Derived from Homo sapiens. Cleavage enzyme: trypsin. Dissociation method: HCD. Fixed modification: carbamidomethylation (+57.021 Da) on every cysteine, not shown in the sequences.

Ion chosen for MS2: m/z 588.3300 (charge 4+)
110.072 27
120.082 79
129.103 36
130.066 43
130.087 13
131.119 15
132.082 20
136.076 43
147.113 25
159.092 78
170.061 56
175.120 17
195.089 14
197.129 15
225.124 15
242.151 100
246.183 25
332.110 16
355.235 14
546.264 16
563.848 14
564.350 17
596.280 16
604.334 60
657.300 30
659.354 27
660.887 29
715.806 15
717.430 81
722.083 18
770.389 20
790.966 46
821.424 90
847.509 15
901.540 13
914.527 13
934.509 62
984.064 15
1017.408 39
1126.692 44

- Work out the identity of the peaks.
  147.11 -> y1, 246.18 -> y2, 604.33 -> y6, 901.54 -> y9, 1126.69 -> y11, 563.85 -> y11(2+), 660.89 -> y13(2+), 717.43 -> y14(2+), 790.97 -> y15(2+), 847.51 -> y16(2+), 722.08 -> y21(3+), 657.30 -> b6, 770.39 -> b7, 129.10 -> y1-H2O, 130.09 -> y1-NH3, 195.09 -> internal-GH, 242.15 -> internal-QL, 355.24 -> internal-AILG, 110.07 -> imm H, 120.08 -> imm F, 159.09 -> imm W, 564.35 -> y11(2+) iso1

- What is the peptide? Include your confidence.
  WPTSGQLFLGHPKAILGATEVK
Confidence in the match: very strong

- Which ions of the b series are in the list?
  b6 and b7.

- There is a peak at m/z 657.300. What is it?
  m/z 657.300 is identified as b6, representing the first 6 residues (WPTSGQ), charge 1+.

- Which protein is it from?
  Plasma alpha-L-fucosidase (FUCA2, Q9BTY2), residues 402 to 423.